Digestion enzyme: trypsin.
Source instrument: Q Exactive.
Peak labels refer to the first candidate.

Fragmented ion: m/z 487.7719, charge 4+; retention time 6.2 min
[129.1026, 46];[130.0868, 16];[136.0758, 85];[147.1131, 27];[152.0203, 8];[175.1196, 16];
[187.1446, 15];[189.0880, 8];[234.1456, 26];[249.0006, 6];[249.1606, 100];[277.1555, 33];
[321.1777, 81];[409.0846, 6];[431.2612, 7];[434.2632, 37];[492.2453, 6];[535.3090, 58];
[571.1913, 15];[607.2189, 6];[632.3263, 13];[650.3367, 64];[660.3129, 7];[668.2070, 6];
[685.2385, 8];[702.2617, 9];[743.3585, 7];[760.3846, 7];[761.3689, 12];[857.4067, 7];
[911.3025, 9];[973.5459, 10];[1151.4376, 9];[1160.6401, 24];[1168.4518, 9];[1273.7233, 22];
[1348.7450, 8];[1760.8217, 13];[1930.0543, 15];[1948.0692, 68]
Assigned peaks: y1 at 175.1196, y4 at 492.2453, b6 at 660.3129, b7 at 761.3689, b7-H2O at 743.3585, prec at 1948.0692, imm Y at 136.0758
Candidate sequences:
- AYRPGDTVKLNLKTESR (confidence 90%)
Mods: none; Matched intensity: 22%; Backbone bonds with an ion: 4 of 16; Neutral mass: 1947.058 Da; Order not fixed by the main ion series: A1-D6, V8-K13, T14-S16